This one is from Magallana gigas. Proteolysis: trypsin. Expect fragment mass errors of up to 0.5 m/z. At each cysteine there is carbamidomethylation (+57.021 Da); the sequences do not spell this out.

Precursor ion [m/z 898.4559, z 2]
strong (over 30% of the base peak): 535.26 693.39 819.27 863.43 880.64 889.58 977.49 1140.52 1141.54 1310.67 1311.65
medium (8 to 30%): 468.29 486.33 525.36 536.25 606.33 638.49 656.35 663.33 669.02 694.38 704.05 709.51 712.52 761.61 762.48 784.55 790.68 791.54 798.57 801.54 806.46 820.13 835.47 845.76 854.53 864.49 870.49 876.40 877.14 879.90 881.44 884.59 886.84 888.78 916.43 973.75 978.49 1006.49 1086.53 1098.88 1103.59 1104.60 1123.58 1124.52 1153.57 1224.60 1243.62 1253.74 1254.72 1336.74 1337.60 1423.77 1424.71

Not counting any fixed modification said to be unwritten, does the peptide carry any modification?
None to report.

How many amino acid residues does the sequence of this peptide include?
17 residues long.

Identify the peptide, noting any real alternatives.
TDGVLGLYNGLSASICR (confidence 99%)

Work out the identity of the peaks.
468.29	b5-18
486.33	b5
525.36	b6-18
535.26	y4
536.25	y4 iso1
606.33	y5
656.35	b7
693.39	y6
694.38	y6 iso1
712.52	y13(2+)
806.46	y7
863.43	y8
864.49	y8 iso1
889.58	precursor-18(2+)
916.43	b9-17
977.49	y9
978.49	y9 iso1
1086.53	b11-17
1103.59	b11
1104.60	b11 iso1
1140.52	y10
1141.54	y10 iso1
1243.62	b13-18
1253.74	y11
1254.72	y11 iso1
1310.67	y12
1311.65	y12 iso1
1423.77	y13
1424.71	y13 iso1